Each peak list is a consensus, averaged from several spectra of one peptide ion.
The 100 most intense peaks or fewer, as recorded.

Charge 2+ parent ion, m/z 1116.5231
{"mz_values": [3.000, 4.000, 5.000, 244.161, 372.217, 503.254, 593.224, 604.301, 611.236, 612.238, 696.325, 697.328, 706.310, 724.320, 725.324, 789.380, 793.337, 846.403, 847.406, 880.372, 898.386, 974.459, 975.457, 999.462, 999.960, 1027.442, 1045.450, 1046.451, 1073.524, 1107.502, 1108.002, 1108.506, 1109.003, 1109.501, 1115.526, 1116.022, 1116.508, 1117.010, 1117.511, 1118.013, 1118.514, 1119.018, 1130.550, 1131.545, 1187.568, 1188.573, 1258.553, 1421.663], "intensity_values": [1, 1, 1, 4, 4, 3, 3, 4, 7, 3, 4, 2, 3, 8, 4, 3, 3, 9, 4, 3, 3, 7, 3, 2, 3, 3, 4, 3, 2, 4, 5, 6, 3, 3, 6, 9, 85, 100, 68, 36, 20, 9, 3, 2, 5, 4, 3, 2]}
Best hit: FSGGFDISSFGGVQGGQTMQPK - 0.99
Modifications: none
Formula: C98H146N26O32S
Monoisotopic mass: 2231.0317 Da
Backbone bonds with an ion: 15 of 21
Peaks accounted for:
y2: 244.161
y3: 372.217
y4: 503.254
b6-H2O: 593.224
y5: 604.301
b6: 611.236
b6 M+1: 612.238
a7: 696.325
a7 M+1: 697.328
b7-H2O: 706.310
b7: 724.320
b7 M+1: 725.324
y7: 789.380
b8-H2O: 793.337
y8: 846.403
y8 M+1: 847.406
b9-H2O: 880.372
b9: 898.386
y9: 974.459
y9 M+1: 975.457
y20²⁺: 999.462
y20²⁺ M+1: 999.960
b10-H2O: 1027.442
b10: 1045.450
b10 M+1: 1046.451
y10: 1073.524
precursor-H2O²⁺: 1107.502
precursor-H2O²⁺ M+1: 1108.002
precursor-H2O²⁺ M+2: 1108.506
precursor-H2O²⁺ M+3: 1109.003
precursor²⁺: 1116.508
precursor²⁺ M+1: 1117.010
precursor²⁺ M+2: 1117.511
precursor²⁺ M+3: 1118.013
y11: 1130.550
y11 M+1: 1131.545
y12: 1187.568
y12 M+1: 1188.573
b13: 1258.553
y14: 1421.663

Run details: The analysed material came from Zea mays. For these spectra the fragmentation method was CID.